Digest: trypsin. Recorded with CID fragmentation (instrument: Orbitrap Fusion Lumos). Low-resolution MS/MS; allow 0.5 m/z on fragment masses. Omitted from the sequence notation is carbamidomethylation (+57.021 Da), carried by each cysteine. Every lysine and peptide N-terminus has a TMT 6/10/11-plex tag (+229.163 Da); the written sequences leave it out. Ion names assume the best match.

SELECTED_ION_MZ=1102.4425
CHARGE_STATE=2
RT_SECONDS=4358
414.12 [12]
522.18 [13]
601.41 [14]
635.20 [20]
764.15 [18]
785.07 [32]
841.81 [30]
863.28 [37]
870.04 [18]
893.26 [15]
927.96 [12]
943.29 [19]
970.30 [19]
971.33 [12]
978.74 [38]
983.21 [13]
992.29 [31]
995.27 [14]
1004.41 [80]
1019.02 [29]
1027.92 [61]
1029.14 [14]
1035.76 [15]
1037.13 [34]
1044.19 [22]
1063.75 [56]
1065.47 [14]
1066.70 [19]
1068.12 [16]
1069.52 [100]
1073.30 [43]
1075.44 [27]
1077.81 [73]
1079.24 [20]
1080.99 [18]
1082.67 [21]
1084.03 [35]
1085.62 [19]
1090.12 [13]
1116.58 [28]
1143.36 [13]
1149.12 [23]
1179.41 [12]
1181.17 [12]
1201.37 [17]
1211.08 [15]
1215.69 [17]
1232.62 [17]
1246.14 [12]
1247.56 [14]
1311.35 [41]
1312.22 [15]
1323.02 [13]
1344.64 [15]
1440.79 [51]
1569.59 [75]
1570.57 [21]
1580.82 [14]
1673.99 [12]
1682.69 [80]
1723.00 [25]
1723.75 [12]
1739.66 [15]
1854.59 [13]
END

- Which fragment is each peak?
  522.18 y5+
635.20 y6+ +L
764.15 y7+ +E
893.26 y8+ +E
414.12 b2+ +AL
1311.35 b10+
1440.79 b11+ +E
1569.59 b12+ +E
1682.69 b13+ +L
1739.66 b14+ +G
1854.59 b15+ +D
970.30 b8-H3PO4+
971.33 b8-H3PO4+ M+1
1312.22 b10+ M+1
1570.57 b12+ M+1

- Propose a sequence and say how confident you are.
  ALGGEDS(+79.97)ENEEELGDEAM (0.99)

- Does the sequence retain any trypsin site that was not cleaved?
  Zero missed sites.